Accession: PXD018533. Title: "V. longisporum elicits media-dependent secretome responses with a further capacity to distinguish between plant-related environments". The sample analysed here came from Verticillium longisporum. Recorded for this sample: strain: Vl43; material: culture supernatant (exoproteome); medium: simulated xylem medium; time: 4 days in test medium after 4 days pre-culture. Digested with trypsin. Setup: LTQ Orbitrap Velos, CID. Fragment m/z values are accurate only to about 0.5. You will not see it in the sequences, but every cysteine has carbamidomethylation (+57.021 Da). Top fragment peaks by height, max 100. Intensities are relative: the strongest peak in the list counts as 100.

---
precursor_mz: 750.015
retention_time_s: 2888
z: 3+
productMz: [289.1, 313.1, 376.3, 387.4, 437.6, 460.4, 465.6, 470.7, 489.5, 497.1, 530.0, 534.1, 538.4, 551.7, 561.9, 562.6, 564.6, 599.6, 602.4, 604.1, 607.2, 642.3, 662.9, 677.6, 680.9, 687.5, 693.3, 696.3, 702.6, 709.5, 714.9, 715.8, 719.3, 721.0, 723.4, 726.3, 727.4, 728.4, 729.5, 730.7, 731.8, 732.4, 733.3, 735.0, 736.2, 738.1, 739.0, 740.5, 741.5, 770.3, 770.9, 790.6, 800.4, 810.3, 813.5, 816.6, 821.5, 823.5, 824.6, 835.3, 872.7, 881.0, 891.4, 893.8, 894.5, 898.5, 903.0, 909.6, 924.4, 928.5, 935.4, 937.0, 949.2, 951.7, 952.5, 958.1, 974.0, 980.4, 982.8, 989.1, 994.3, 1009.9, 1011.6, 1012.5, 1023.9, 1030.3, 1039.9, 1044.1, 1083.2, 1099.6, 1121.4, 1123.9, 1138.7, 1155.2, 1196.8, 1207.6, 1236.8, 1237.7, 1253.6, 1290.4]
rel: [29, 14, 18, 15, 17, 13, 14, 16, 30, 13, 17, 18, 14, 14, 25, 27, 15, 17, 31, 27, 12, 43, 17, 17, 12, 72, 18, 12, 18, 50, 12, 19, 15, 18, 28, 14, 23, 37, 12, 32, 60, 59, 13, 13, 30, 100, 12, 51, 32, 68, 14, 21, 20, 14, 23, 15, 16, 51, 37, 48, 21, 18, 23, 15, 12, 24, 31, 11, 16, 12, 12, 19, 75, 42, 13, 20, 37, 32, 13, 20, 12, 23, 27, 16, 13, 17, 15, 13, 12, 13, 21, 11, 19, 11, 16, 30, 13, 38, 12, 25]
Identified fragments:
- y2, 289.1
- y3, 376.3
- b6-H2O, 642.3
- b12^2, 662.9
- y5, 709.5
- y12^2, 730.7
- b14^2, 770.3
- y6, 810.3
- y15^2, 909.6
- y7, 924.4
- b16^2, 937.0
- y16^2, 958.1
- b17^2, 980.4
- y8, 1011.6
- y8 isotope, 1012.5
- y17^2, 1039.9
- b10, 1138.7
- b11, 1237.7
Interpretation: VAYPQTEAYDVSNTFWSNR [near certain]
Modified residues: none
Molecular formula: C101H142N26O33
Intensity explained: 20%
Backbone bonds with an ion: 11 of 18
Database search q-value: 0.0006
Precursor neutral mass: 2247.023 Da
Order not fixed by the main ion series: V1-A2, Q5-E7, A8-D10, F15-W16, N18-R19